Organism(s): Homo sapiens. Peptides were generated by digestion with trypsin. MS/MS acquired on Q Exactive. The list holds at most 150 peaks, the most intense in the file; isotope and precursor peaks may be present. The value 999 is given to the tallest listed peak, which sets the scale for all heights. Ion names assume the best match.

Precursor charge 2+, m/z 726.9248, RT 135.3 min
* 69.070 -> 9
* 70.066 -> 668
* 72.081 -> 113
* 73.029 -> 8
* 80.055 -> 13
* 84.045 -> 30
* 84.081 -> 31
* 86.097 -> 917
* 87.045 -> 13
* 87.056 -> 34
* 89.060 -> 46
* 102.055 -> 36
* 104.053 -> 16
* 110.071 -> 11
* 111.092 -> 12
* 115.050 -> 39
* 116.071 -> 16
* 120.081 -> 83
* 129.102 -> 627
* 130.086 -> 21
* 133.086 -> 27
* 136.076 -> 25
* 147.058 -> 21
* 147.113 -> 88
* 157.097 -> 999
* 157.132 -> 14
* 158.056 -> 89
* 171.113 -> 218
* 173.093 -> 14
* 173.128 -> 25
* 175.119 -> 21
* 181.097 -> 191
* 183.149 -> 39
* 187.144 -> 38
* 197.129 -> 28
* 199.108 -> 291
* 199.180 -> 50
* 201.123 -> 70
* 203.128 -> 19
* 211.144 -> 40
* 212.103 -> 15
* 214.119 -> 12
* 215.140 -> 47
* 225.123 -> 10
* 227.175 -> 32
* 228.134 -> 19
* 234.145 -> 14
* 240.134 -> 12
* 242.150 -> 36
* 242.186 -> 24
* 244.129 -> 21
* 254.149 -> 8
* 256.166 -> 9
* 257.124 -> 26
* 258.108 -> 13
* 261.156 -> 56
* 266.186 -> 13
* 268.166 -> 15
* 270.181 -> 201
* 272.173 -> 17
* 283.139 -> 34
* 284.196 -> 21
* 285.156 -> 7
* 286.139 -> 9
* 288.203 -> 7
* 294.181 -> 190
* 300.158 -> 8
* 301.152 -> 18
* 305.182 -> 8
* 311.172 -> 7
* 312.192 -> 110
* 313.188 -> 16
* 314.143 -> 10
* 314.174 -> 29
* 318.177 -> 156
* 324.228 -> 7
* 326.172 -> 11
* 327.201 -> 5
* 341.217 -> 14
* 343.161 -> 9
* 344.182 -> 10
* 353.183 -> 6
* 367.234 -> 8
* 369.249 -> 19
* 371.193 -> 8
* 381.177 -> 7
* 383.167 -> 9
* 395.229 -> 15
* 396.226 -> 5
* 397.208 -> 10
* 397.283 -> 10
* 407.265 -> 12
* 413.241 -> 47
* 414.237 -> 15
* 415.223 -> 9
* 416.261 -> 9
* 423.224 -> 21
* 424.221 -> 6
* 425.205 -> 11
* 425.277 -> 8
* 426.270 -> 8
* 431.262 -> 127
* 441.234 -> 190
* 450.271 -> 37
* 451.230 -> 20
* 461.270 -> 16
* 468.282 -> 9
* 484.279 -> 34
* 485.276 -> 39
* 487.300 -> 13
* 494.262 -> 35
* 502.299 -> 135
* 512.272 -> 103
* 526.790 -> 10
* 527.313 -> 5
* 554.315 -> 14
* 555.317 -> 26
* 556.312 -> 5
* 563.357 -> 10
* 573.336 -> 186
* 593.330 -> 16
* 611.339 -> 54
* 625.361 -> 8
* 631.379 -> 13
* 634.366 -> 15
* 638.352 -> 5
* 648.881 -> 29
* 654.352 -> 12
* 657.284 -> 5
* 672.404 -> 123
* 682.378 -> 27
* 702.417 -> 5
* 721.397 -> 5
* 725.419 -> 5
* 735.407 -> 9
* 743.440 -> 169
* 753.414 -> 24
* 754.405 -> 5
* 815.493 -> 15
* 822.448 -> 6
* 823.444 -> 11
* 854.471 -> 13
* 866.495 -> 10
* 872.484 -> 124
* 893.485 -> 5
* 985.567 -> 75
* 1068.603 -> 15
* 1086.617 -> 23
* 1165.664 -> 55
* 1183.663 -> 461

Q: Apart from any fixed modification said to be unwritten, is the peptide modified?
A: Yes, this peptide carries carbamylation on the N-terminus.

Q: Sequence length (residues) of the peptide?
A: The peptide is 14 residues long.

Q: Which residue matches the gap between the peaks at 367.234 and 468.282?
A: gap=101.048; residue=threonine (T); residue mass=101.048

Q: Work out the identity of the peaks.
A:
b1: 157.097
immonium L/I: 86.097
immonium P: 70.066
a1: 129.102
y12: 1183.663
int(PT): 199.108
int(AV): 171.113
b2: 270.181
int(PT-H2O): 181.097
int(PTLE): 441.234
int(LPT-H2O): 294.181
y6: 573.336
y8: 743.440
y3: 318.177
y5: 502.299
y4: 431.262
y9: 872.484
y7: 672.404
immonium V: 72.081
int(LPT): 312.192
int(PTLEA): 512.272
y1: 147.113
y10: 985.567
y2: 261.156
y12-H2O: 1165.664
int(PTLEAV): 611.339
int(LEAV): 413.241
int(TL): 215.140
int(LP): 211.144
y5-NH3: 485.276
int(LP-CO): 183.149
int(TL-CO): 187.144
b4-H2O: 450.271
immonium E: 102.055
int(AVA): 242.150
y10-H2O^2+: 484.279
immonium N: 87.056
immonium K-NH3: 84.081
immonium E-H2O: 84.045
y13^2+: 648.881
int(LEA): 314.174
int(TL-H2O): 197.129
a2: 242.186
y11: 1086.617
y1-NH3: 130.086
y2-NH3: 244.129
y3-NH3: 301.152
int(AVAA): 313.188
y4-NH3: 414.237
y11-H2O: 1068.603
y9-H2O: 854.471
int(TLE-H2O): 326.172
int(TLE): 344.182
b5-H2O: 563.357
b4: 468.282
int(AAL): 256.166
int(EAV): 300.158
int(EAVA): 371.193
b3: 367.234
int(LPTL): 425.277
int(LGN): 285.156
y6-NH3: 556.312

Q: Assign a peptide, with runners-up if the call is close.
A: [Carbamyl]-ILPTLEAVAALGNK
Confidence: highly likely, 90%
Other possibilities: none found

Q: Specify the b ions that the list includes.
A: b1, b2, b3 and b4.